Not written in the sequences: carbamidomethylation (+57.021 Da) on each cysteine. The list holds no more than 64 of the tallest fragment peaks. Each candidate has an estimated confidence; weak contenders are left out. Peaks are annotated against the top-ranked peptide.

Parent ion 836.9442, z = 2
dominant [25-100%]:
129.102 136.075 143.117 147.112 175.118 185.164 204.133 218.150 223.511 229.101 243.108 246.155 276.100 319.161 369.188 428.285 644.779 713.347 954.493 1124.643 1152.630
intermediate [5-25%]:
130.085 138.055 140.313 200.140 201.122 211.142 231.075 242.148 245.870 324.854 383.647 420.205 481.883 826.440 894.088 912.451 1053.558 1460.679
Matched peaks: y1 147.112, y2 204.133, y3 319.161, y4 420.205, b3 369.188, b7 713.347, b8 826.440, b9 954.493, b10 1053.558, b11 1152.630, y1-H2O 129.102, y1-NH3 130.085
ID: RPN(+0.98)SGSLIQVVTTDGK
Reliability: 0.95
Modifications: deamidation on N3
Precursor mass error: -3.2 ppm
Bond coverage: 10 of 15
Protein's organism: Mus musculus

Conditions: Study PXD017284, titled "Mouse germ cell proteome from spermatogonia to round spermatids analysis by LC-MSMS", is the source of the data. The material is from Mus musculus. Sample details: material: male germ cells; fraction: fraction 3. The digest was prepared with trypsin. Fragmentation by HCD; spectra measured on Q Exactive HF.